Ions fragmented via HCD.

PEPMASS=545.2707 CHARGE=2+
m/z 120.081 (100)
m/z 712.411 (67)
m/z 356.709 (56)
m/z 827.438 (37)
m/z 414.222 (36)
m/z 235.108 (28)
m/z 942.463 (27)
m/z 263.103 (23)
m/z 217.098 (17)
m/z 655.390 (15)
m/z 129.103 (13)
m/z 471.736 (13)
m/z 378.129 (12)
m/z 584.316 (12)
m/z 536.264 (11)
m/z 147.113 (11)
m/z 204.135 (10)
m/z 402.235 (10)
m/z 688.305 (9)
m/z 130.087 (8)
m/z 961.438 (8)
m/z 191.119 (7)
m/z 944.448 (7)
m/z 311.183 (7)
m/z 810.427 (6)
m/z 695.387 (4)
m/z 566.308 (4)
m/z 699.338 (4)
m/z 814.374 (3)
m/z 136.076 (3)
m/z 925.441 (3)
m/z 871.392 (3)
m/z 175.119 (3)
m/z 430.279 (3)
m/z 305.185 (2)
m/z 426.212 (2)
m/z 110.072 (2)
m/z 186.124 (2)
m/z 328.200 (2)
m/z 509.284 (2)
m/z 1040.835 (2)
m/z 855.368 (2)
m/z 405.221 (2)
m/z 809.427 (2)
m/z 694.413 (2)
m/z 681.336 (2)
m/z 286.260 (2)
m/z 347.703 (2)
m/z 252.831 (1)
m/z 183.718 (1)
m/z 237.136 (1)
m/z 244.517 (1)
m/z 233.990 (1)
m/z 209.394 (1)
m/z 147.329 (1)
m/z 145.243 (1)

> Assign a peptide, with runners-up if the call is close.
FDDGPRPTGK
Confidence: 99%

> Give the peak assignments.
120.081 = imm F, 129.103 = y1-H2O, 130.087 = y1-NH3, 147.113 = y1, 186.124 = y2-H2O, 204.135 = y2, 235.108 = a2, 263.103 = b2, 305.185 = y3, 311.183 = GPR internal, 328.200 = y6 2+, 347.703 = y7-H2O 2+, 356.709 = y7 2+, 378.129 = b3, 402.235 = y4, 405.221 = y8-H2O 2+, 414.222 = y8 2+, 426.212 = DGPR internal, 471.736 = y9 2+, 509.284 = PRPTG internal, 536.264 = precursor-H2O 2+, 655.390 = y6, 688.305 = b6, 695.387 = y7-NH3, 712.411 = y7, 809.427 = y8-H2O, 827.438 = y8, 925.441 = y9-NH3, 942.463 = y9

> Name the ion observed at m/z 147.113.
m/z 147.113 is y1: the last residue (K), charge 1+.